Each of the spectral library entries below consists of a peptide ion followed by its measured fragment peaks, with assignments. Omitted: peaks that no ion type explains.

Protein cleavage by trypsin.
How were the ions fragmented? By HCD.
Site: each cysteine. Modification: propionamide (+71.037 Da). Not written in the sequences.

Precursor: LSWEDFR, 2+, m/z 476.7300
86.097=1.00 = imm L/I
120.081=0.07 = imm F
159.092=0.31 = imm W
173.128=0.27 = a2
175.119=0.09 = y1
201.123=0.15 = b2
246.124=0.06 = int SW-28
274.119=0.04 = int SW
305.160=0.03 = y2-17
322.187=0.54 = y2
368.158=0.05 = y5-17^2
369.191=0.02 = b3-18
437.214=0.10 = y3
548.247=0.04 = y4-18
566.256=0.18 = y4
752.333=0.18 = y5
839.368=0.13 = y6
Posterior probability: 0.99